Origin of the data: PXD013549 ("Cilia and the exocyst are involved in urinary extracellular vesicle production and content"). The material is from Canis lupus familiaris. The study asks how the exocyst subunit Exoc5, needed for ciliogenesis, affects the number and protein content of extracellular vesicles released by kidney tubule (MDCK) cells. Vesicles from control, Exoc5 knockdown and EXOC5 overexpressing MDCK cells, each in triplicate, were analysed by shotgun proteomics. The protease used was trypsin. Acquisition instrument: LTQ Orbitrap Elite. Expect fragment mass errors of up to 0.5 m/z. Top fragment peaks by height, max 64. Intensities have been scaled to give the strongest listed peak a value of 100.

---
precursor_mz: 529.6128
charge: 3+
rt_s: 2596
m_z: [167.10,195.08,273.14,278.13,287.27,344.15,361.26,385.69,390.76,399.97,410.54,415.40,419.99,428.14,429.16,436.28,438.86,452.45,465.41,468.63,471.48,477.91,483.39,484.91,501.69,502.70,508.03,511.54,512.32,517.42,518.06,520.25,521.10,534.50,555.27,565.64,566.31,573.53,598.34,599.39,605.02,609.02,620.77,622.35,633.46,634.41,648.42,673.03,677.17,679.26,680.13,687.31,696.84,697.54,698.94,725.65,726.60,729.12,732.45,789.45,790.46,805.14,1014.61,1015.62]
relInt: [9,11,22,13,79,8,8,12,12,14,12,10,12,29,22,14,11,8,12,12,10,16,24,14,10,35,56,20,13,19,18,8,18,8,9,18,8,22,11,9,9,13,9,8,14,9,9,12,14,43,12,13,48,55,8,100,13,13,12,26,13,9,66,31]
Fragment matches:
ion	m/z
y4	534.50
y5	633.46
y6	732.45
y7	789.45
y9	1014.61
y9(2+)	508.03
y10(2+)	605.02
y12(2+)	696.84
y13(2+)	725.65
b2	195.08
b5(2+)	287.27
b7(2+)	399.97
b8(2+)	428.14
b9(2+)	477.91
b11(2+)	609.02
b4-H2O	361.26
b5-H2O	555.27
a2	167.10
y11(2+) or b12-H2O(2+)	648.42
y7 iso1	790.46
y9 iso1	1015.62
Suggested sequence: HGPSH(+57.02)PQGVVYPVR
Chance of being right: 0.70
Could also be: none in contention